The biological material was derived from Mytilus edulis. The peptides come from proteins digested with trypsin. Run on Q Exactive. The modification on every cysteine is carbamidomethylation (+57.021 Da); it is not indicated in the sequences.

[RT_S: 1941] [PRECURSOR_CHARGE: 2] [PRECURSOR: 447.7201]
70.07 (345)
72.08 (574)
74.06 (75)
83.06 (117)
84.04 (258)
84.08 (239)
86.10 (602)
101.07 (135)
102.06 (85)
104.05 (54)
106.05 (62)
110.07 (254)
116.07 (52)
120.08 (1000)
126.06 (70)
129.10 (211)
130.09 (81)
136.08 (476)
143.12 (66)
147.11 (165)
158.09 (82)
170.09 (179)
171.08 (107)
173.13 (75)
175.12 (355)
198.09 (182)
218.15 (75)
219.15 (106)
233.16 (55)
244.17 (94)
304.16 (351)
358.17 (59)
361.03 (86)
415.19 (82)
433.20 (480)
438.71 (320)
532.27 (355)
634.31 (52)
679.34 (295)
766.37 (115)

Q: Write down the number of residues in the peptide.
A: Residue count: 7.

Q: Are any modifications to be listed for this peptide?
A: No modification to report.

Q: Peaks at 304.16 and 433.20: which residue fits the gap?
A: A residue mass of 129.04, that of glutamate (E), matches the observed gap of 129.04.

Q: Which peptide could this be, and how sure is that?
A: QSFVEER
Match confidence: firm
Other contenders: nothing close

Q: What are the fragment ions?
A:
120.08 immonium F
72.08 immonium V
433.20 y(3)
175.12 y(1)
532.27 y(4)
304.16 y(2)
438.71 prec-H2O 2+
679.34 y(5)
84.04 immonium E-H2O
198.09 b(2)-H2O
101.07 a(1)
766.37 y(6)
102.06 immonium E
415.19 y(3)-H2O
158.09 y(1)-NH3

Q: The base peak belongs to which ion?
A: The peak at m/z 120.08 belongs to immonium F, i.e. the immonium ion of phenylalanine.